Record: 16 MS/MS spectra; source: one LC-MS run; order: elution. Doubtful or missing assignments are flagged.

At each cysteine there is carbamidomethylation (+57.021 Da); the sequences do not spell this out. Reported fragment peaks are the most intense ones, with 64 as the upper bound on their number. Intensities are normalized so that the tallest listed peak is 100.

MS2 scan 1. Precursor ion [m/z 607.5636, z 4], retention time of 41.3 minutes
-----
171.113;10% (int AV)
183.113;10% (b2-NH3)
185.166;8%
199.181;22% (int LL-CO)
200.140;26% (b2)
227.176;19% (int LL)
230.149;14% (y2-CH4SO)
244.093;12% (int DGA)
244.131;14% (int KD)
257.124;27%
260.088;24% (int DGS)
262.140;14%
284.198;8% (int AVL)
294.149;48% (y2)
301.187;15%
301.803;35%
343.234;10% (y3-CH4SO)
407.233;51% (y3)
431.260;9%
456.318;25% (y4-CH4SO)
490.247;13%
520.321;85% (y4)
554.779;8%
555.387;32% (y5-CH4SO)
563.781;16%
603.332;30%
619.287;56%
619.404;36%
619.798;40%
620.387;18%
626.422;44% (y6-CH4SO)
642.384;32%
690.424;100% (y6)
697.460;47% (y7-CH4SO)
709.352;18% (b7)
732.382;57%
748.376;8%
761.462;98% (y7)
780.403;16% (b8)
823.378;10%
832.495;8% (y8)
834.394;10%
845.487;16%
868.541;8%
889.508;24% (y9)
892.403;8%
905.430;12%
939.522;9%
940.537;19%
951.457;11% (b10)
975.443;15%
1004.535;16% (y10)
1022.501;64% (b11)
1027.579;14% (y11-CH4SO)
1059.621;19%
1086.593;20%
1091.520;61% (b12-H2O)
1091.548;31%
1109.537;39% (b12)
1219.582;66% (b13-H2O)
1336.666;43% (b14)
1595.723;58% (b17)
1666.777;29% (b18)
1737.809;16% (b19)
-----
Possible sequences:
* AKDGSIHAGNASQVSDGAAAVLLM(+15.99)K	99%
Chemical formula: C101H171N31O36S
Calculated mass: 2426.2224 Da

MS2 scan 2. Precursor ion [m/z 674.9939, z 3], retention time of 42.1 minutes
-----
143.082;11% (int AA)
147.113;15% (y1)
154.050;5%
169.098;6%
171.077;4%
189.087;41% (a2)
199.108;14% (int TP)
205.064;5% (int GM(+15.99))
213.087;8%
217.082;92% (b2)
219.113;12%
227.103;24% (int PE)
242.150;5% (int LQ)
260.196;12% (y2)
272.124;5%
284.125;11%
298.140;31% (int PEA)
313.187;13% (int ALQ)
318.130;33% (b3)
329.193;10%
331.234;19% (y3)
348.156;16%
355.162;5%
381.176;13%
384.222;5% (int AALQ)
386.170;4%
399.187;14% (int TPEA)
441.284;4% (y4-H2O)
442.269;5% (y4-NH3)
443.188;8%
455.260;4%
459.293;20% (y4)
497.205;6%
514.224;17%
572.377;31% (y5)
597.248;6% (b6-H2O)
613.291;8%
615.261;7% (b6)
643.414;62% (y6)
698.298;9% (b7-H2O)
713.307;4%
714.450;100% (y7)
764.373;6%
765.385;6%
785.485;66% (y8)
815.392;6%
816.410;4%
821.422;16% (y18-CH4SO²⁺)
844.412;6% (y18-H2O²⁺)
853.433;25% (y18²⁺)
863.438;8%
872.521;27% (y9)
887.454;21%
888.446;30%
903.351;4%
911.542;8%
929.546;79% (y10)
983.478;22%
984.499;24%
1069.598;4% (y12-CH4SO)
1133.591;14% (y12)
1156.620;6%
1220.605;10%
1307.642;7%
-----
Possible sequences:
* SETPEATSSGM(+15.99)GSAAALQALK	99%
Chemical formula: C82H139N23O34S
Calculated mass: 2021.9576 Da

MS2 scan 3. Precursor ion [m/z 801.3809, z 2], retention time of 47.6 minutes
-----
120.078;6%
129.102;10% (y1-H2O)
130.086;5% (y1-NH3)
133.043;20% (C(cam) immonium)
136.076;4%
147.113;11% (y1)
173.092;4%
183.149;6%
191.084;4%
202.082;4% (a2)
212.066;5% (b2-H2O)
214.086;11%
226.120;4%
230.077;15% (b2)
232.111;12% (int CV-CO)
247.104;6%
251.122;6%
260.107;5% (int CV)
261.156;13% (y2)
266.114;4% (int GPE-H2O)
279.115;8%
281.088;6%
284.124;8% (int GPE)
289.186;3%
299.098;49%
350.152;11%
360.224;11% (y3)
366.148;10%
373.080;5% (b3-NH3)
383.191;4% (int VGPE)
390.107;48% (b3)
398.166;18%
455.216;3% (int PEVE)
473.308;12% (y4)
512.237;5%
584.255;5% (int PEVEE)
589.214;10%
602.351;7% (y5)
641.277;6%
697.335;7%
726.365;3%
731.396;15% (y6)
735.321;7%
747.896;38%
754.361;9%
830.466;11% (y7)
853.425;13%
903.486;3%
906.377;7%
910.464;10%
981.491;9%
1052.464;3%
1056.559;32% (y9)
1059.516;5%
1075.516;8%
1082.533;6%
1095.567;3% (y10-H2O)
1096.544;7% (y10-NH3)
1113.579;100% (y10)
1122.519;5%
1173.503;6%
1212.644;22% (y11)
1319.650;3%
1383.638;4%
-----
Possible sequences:
* NDCVGPEVEEIVNK	99%
Chemical formula: C66H108N18O26S
Calculated mass: 1600.7403 Da

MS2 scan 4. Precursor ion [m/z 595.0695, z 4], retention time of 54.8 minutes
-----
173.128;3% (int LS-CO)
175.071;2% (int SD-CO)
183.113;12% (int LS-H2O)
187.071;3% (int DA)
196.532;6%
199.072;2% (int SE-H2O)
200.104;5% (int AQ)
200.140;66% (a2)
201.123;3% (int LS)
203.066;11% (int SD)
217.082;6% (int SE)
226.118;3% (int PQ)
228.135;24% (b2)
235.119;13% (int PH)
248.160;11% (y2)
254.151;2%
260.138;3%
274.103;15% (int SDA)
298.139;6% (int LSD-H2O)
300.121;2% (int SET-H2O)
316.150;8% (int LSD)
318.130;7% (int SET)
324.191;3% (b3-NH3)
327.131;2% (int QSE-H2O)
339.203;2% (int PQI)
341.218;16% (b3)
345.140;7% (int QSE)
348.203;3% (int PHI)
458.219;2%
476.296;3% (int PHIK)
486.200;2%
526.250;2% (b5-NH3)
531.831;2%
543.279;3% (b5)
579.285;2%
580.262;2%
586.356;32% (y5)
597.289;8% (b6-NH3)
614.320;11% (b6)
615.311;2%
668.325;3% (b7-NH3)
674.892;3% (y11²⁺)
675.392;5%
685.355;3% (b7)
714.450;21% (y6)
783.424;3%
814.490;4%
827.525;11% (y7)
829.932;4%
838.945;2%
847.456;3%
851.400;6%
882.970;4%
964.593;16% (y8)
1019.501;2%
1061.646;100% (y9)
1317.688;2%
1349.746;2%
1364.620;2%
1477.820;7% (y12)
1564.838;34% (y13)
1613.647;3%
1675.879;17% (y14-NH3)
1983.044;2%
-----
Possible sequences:
* NLLSDAAQSETWPHIKPQITK	99%
Chemical formula: C106H169N29O33
Calculated mass: 2376.2438 Da

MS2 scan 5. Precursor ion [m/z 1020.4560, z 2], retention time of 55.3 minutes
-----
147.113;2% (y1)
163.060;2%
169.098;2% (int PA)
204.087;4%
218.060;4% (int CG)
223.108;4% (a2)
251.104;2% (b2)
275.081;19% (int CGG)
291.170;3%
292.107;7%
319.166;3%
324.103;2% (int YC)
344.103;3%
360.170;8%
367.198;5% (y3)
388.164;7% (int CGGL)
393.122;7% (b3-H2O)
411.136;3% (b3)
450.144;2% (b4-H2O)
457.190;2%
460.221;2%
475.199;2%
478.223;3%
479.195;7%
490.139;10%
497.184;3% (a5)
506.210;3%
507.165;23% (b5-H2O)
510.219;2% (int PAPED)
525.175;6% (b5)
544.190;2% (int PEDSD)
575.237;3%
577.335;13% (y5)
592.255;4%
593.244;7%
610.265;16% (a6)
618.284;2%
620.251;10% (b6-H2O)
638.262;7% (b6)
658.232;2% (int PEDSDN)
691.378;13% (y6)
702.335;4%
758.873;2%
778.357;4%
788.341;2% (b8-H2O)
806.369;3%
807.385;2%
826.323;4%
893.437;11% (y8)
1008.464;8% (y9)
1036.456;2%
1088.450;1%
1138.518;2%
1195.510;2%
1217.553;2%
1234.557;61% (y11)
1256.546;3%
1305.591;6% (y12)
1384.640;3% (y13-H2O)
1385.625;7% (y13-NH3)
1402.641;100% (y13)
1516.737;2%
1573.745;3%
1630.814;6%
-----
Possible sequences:
* SYCGGLPAPEDSDNPLGYK	99%
Chemical formula: C88H130N22O32S
Calculated mass: 2038.8942 Da

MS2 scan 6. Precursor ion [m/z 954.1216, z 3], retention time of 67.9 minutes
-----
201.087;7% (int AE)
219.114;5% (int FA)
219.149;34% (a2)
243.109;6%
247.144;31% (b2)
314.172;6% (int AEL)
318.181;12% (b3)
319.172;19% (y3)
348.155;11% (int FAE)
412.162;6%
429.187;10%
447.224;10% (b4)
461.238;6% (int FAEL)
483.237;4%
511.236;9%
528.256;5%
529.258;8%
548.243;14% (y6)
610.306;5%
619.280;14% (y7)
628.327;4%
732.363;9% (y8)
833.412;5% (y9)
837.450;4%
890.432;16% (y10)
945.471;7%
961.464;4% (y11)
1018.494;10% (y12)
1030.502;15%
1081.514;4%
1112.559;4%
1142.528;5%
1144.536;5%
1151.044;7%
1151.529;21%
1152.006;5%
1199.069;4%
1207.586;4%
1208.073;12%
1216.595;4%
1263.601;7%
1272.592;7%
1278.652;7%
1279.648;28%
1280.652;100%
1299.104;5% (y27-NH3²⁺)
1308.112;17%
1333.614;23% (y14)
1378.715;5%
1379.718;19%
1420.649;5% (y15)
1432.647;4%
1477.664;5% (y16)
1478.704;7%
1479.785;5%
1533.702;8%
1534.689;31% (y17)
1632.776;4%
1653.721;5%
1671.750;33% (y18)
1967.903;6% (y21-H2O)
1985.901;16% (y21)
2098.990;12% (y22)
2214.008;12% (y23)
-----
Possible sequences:
* VFAELSDLSQVHGGSPW(+31.99)GAGTLAGGDGSR	90%
Chemical formula: C122H186N36O44
Calculated mass: 2859.3424 Da

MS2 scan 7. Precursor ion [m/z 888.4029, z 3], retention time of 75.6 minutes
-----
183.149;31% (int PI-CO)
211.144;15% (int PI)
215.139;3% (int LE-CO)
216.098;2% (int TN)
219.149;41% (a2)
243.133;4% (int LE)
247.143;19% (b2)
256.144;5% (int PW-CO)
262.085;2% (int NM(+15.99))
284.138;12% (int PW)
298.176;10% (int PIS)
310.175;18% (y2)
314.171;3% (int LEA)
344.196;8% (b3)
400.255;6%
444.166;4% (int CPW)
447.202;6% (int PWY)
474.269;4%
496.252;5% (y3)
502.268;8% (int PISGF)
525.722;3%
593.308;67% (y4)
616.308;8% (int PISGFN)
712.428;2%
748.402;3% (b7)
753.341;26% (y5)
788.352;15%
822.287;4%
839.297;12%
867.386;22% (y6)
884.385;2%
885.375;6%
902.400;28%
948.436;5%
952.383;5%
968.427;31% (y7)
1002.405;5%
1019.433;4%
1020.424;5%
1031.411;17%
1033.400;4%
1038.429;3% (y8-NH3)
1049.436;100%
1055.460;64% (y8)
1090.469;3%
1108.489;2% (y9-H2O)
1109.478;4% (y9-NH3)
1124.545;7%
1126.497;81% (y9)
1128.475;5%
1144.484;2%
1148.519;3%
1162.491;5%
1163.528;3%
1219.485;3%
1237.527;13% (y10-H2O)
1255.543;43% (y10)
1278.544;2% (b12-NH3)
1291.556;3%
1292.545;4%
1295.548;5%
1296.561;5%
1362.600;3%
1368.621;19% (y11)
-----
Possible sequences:
* FVPISGFNGDNM(+15.99)LEASTNCPWYK	99%
Chemical formula: C119H171N29O37S2
Calculated mass: 2662.1832 Da

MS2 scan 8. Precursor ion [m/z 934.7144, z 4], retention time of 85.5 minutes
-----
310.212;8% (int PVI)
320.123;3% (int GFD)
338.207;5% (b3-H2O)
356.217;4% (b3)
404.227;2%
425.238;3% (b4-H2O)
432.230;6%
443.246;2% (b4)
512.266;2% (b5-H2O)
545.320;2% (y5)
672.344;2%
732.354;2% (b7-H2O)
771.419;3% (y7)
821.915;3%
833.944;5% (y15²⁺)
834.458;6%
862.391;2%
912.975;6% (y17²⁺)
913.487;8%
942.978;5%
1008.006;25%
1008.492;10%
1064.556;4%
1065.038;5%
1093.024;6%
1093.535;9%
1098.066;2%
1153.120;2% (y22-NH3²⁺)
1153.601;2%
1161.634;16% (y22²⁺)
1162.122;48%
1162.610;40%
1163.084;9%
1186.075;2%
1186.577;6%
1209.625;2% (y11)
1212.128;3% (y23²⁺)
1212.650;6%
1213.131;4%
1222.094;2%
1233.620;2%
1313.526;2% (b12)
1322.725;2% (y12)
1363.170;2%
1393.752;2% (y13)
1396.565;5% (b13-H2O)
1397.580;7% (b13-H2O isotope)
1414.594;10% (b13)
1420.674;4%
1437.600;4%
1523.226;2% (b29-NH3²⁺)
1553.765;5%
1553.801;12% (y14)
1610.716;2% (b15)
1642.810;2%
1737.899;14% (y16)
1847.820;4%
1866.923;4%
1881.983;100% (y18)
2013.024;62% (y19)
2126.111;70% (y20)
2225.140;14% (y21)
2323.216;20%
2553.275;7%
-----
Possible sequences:
* ELLSSYGFDGDETPVIMGSALCALD(-18.01)GKRPEIGVEK	35%

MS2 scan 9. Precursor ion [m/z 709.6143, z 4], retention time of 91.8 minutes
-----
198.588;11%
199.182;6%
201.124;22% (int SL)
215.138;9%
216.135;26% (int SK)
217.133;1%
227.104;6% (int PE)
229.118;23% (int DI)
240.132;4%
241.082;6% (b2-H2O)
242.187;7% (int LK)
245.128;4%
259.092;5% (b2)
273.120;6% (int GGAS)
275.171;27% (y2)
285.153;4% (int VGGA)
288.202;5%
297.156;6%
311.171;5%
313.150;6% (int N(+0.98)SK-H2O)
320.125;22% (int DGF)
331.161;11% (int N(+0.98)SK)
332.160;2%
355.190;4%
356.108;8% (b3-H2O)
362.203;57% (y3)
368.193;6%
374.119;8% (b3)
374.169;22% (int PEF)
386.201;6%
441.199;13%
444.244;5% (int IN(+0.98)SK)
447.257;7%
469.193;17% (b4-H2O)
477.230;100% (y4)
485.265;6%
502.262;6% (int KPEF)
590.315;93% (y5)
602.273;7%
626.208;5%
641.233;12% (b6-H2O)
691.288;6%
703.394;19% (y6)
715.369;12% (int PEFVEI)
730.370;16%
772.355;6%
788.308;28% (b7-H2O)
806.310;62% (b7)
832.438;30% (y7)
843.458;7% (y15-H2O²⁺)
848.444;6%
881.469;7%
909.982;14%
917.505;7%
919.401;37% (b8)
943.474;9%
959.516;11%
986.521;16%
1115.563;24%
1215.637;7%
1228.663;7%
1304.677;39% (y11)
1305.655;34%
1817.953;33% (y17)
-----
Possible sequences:
* EEDIDGFLVGGASLKPEFVEIIN(+0.98)SKQ	90%
Chemical formula: C127H199N29O44
Calculated mass: 2834.4226 Da

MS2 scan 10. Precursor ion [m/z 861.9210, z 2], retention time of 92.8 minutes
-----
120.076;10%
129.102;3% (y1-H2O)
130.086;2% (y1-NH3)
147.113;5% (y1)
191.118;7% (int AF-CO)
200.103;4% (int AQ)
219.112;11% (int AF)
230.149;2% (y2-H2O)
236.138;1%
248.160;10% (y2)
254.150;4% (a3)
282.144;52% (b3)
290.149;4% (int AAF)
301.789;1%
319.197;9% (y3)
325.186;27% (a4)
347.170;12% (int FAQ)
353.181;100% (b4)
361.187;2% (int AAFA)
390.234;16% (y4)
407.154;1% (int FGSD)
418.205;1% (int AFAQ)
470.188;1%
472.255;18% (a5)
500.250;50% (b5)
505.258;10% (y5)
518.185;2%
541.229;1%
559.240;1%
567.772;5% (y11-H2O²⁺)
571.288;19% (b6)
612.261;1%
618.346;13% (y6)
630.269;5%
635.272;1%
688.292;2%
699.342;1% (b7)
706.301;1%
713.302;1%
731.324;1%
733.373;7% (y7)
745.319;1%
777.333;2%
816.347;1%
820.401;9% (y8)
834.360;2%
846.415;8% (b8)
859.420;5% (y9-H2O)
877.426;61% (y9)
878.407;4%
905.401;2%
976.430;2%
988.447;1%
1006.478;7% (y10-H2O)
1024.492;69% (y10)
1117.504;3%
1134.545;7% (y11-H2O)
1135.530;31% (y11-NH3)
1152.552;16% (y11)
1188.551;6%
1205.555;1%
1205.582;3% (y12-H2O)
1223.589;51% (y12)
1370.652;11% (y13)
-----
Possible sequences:
* (-18.01)-EVAAFAQFGSDLDAATK	75%

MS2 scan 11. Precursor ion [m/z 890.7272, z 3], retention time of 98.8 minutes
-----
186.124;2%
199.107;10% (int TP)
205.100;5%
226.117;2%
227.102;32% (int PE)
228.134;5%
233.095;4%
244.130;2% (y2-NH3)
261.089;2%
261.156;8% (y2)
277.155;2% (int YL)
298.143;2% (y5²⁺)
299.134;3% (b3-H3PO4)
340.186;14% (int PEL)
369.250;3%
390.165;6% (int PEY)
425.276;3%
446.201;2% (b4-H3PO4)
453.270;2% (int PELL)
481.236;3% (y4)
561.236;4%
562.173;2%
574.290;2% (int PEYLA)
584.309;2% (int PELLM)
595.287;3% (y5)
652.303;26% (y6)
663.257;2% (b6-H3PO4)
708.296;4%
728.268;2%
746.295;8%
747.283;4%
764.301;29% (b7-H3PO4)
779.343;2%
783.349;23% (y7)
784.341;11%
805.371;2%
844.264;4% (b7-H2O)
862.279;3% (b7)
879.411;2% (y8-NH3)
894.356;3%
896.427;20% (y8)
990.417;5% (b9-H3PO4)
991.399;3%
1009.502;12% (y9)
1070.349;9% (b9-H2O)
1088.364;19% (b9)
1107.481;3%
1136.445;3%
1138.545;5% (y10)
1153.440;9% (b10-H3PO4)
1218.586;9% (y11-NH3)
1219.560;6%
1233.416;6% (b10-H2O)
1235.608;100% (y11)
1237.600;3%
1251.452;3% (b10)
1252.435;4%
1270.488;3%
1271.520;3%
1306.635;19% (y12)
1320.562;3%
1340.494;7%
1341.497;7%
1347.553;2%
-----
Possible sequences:
* TNT(+79.97)FCGTPEYLAPELLMGNGYNK	40%
* TNTFCGT(+79.97)PEYLAPELLMGNGYNK	35%
* T(+79.97)NTFCGTPEYLAPELLMGNGYNK	25%
Localization is not certain.

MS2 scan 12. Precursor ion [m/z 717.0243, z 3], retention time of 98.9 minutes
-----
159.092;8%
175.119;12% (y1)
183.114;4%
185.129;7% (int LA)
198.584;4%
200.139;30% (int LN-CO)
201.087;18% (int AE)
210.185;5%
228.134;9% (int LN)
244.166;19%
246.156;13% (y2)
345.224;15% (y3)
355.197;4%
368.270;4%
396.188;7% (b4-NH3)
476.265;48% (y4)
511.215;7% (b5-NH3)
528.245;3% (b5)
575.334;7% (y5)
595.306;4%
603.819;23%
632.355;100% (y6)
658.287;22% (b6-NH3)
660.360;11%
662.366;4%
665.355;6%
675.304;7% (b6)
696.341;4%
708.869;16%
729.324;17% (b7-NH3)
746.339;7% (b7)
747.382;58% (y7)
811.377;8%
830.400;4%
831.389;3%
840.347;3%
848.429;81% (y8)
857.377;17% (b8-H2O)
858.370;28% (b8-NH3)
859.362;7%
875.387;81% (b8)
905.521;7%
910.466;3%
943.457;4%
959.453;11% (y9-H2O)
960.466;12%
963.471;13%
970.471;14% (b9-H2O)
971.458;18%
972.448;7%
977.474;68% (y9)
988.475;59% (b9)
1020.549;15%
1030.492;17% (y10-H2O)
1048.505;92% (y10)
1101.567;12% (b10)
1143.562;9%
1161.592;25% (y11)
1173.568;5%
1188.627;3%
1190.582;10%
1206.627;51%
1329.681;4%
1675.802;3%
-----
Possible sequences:
* QGLNN(+0.98)FAEILAETDGVMVAR	50%
* QGLN(+0.98)NFAEILAETDGVMVAR	45%
Localization is not certain.

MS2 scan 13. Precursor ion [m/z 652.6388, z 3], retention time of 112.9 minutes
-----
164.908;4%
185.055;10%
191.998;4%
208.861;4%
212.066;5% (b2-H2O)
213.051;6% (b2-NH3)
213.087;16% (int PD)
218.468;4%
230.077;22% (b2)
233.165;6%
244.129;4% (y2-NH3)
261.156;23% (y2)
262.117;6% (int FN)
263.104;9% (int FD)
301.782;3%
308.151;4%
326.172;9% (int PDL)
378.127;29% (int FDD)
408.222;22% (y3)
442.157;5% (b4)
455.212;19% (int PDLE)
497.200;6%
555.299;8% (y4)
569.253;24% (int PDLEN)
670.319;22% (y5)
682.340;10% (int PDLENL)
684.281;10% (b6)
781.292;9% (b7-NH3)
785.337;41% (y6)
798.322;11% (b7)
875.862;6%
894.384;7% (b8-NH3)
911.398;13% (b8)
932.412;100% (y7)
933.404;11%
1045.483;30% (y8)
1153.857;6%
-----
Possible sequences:
* N(+0.98)NPDLENLLFDDFFNK	75%
* NN(+0.98)PDLENLLFDDFFNK	25%
Localization is not certain.

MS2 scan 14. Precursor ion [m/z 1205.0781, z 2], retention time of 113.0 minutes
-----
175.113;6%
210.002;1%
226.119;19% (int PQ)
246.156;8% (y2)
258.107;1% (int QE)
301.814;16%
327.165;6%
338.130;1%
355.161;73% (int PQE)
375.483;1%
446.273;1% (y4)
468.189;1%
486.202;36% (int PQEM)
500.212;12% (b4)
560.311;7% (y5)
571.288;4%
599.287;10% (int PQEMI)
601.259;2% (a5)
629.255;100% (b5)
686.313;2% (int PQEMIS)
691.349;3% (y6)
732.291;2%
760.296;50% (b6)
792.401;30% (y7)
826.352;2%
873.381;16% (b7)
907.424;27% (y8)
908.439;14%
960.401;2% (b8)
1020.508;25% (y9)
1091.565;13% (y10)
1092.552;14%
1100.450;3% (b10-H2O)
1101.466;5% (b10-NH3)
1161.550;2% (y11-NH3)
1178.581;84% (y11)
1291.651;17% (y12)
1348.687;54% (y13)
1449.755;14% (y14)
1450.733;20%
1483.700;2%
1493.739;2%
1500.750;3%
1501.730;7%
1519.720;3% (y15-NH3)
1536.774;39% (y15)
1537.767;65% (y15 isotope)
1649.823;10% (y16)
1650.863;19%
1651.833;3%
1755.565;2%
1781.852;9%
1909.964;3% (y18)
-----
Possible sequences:
* (-18.01)-EYPQEMISTGISAIDTMNSIAR	75%

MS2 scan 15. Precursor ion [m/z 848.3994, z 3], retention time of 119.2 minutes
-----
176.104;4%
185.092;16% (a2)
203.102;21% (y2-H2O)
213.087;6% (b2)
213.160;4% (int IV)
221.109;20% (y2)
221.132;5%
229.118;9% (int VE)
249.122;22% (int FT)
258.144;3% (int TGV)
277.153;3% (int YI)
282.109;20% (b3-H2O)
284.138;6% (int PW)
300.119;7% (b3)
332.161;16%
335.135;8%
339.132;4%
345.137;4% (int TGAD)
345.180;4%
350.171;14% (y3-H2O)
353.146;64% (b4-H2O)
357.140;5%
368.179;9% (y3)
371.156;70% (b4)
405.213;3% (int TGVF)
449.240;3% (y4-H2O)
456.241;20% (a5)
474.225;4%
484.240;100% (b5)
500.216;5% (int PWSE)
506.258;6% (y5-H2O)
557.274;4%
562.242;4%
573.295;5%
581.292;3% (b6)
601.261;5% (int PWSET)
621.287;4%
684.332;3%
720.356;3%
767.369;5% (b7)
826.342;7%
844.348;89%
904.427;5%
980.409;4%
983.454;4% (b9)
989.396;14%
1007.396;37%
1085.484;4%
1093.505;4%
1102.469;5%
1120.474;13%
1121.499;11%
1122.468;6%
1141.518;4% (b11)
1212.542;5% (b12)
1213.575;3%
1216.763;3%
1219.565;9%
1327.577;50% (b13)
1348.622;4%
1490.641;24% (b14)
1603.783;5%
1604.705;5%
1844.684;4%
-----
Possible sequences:
* DPSAIPWSETGADYIVESTGVFTT	99%
Chemical formula: C114H167N25O41
Calculated mass: 2542.1751 Da

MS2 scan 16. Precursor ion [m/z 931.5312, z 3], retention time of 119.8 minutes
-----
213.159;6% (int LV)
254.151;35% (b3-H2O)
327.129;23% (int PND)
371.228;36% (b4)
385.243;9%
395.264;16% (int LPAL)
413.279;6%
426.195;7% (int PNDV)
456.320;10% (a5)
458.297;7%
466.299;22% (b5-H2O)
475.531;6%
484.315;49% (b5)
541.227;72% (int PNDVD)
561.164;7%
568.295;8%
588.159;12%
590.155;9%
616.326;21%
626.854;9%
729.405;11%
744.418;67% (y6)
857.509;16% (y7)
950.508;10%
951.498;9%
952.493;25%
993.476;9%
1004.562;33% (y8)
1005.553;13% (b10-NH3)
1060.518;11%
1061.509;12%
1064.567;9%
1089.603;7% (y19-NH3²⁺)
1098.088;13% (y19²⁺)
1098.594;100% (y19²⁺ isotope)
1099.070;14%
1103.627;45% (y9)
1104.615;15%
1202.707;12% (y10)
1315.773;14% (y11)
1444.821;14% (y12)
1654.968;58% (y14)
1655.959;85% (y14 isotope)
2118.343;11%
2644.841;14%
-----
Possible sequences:
* ASLVLIPNDVDPIELVVFLPALCRK at M+1	80%
* ASLVLIPN(+0.98)DVDPIELVVFLPALCRK	10%
Either deamidation, or the instrument picked a heavier isotope.

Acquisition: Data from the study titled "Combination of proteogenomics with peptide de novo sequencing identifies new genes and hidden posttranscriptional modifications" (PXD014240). The origin of the sample is Sordaria macrospora. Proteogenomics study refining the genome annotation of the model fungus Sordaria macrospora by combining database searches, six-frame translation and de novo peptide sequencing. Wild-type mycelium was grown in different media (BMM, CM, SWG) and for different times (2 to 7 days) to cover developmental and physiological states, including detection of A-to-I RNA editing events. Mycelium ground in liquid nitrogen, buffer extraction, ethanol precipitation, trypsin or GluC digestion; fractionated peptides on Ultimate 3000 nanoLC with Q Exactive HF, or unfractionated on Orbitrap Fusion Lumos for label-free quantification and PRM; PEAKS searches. Recorded for this sample: strain: R19027 (wild type); genotype: wild type; genome: PRJNA391581; material: mycelium; time: 7 days; medium: BMM liquid medium; method: trypsin digestion, pH 8. Cleavage enzyme: trypsin.